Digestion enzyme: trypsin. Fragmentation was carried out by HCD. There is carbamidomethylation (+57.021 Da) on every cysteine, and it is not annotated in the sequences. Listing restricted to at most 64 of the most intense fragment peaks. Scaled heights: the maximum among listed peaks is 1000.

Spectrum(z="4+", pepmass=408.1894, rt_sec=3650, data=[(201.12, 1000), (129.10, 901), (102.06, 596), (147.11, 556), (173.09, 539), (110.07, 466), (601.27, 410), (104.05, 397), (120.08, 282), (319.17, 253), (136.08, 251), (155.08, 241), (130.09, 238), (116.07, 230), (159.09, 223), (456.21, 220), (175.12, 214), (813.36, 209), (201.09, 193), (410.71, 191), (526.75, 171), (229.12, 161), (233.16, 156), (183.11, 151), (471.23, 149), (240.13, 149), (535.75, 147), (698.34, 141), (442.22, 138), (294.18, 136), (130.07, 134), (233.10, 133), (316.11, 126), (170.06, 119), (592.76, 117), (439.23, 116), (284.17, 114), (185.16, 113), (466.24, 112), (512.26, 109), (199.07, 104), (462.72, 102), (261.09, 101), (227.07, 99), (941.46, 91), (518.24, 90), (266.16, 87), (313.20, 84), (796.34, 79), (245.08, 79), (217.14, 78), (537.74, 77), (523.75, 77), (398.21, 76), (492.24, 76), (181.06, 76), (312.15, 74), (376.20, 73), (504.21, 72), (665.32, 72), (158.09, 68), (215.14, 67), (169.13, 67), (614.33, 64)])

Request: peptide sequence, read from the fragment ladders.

The precursor sits at m/z 408.1894 with charge 4+, so the neutral mass is 1628.728 Da.

Starting from water plus a proton (19.018), the y series reads from the C-terminus:
y1 147.11: +128.09 = K
y2 284.17: +137.06 = H
y3 398.21: +114.04 = N
y4 512.26: +114.05 = N
y5 698.34: +186.08 = W
y6 813.36: +115.02 = D
y7 941.46: +128.10 = K
Last y ion to MH+: 688.28 = unidentified residues

Start at 1.007 (a proton) and follow the b series from the N-terminus:
b2 201.09: +200.08 = tentatively A + E, order unknown
b3 316.11: +115.02 = D

Joining the ladders at b 316.11 and y 941.46: 373.17 = unidentified residues

Together the steps give <gap 200.08>D<gap 373.17>KDWNNHK, with each open stretch written as its mass.

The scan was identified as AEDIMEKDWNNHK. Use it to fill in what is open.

200.08: AE, 200.080 by calculation
373.17: IME, 373.167 by calculation
Whole peptide: calculated 1628.725 Da, measured 1628.728.

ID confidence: almost certain
What each peak is:
102.06 → imm(E)
104.05 → imm(M)
110.07 → imm(H)
129.10 → y1-H2O
130.09 → y1-NH3
147.11 → y1
159.09 → imm(W)
173.09 → a2
201.09 → b2
266.16 → y2-H2O
284.17 → y2
316.11 → b3
398.21 → y3
462.72 → y7-NH3++
471.23 → y7++
504.21 → internal-MEKD
512.26 → y4
526.75 → y8-H2O++
535.75 → y8++
592.76 → y9-NH3++
601.27 → y9++
698.34 → y5
796.34 → y6-NH3
813.36 → y6
941.46 → y7